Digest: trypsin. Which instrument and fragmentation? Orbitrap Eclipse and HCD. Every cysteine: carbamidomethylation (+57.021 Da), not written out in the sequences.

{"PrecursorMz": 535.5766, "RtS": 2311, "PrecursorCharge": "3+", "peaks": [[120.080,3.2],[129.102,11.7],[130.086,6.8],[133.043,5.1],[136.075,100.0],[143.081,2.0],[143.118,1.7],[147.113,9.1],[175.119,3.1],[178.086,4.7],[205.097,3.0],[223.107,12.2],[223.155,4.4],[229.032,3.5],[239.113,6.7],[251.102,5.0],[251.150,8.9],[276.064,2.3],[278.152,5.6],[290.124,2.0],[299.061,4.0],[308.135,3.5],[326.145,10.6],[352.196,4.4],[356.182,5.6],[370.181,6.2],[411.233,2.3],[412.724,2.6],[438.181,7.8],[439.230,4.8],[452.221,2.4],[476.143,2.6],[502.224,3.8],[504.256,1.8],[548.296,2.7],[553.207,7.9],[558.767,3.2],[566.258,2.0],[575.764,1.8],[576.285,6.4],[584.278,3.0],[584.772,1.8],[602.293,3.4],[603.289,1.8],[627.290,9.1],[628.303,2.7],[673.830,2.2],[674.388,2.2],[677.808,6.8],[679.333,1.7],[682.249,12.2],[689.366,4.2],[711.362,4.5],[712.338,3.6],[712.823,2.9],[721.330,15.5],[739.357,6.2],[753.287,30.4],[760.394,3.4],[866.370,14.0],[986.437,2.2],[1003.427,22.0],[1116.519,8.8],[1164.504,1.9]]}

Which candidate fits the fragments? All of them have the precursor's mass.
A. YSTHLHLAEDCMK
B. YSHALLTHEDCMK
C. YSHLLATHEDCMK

(A)

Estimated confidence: 0.99
Peak labels:
ion	m/z
immonium Y	136.075
y6	753.287
y8	1003.427
y12²⁺	721.330
y7	866.370
a2	223.107
y5	682.249
y1-H2O	129.102
internal-STH	326.145
y10²⁺	627.290
y1	147.113
internal-HL	251.150
y9	1116.519
y4	553.207
y3	438.181
y1-NH3	130.086
y11²⁺	677.808
internal-TH	239.113
b6²⁺	370.181
b6	739.357
y2	278.152
immonium C(cam)	133.043
b2	251.102
internal-STHL	439.230
internal-HL-CO	223.155
internal-THL	352.196
y8²⁺	502.224
y12-H2O²⁺	712.338
internal-STH-H2O	308.135
b5	602.293
y9²⁺	558.767
b10²⁺	584.278
y12-NH3²⁺	712.823
internal-AEDC	476.143
internal-DC	276.064